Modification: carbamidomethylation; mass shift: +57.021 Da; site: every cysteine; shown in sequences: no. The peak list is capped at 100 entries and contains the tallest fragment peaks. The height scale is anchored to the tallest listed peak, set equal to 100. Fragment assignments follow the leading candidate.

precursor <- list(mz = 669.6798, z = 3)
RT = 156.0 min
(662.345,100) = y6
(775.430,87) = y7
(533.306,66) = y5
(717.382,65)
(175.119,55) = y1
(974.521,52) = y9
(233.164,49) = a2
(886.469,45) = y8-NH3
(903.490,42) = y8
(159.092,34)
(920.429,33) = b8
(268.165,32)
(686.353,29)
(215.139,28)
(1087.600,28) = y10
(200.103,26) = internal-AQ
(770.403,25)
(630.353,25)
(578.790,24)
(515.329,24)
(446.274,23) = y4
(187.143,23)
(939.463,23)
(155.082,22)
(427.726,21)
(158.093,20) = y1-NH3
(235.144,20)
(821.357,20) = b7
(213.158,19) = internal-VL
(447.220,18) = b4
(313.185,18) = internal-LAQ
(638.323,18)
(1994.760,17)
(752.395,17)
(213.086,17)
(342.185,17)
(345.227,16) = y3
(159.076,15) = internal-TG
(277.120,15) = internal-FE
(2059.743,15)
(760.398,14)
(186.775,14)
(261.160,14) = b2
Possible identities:
  LFEGMDQVLAQLESTGIR, 0.99
Modifications: none
Molecular formula: C87H143N23O29S
Matched intensity: 59%
Backbone bonds with an ion: 12 of 17
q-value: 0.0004
Protein's organism: Cupriavidus metallidurans
Observed mass: 2006.018 Da

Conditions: The sample was obtained from Cupriavidus metallidurans CH34. The sample: medium: Tris-buffered mineral salt medium with sodium gluconate. The proteins were cleaved with trypsin. The instrument in this experiment was Orbitrap Exploris 480; ions were fragmented by HCD.